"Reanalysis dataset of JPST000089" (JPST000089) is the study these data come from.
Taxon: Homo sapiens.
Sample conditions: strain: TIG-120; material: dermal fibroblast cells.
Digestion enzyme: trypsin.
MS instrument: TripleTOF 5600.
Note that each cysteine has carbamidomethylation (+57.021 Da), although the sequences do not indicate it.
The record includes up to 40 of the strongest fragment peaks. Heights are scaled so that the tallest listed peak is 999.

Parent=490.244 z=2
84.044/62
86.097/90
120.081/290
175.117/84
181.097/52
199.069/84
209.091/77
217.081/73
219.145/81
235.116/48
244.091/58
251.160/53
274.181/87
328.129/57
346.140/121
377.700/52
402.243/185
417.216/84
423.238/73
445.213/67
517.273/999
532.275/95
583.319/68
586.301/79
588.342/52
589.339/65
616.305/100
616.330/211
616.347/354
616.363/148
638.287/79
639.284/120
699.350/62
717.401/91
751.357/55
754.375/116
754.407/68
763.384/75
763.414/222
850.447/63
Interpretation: ESFVDQVR
Assignment confidence: 99%
Could also be: -
Modifications: none
Chemical formula: C42H66N12O15
Monoisotopic mass: 978.4771 Da
Matched intensity: 56%
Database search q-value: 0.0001
Protein match: Serine/threonine-protein kinase WNK1 (WNK1, Q9H4A3)
Observed mass: 978.473 Da
Stretches of unproven order: Q6-V7
Interpreted peaks: 517.273 is y4 | 616.347 is y5 | 120.081 is F immonium | 763.414 is y6 | 402.243 is y3 | 346.140 is b3-H2O | 199.069 is b2-H2O | 417.216 is y7-NH3²⁺ | 175.117 is y1 | 217.081 is b2 | 445.213 is b4-H2O | 850.447 is y7 | 84.044 is E-H2O immonium | 244.091 is int DQ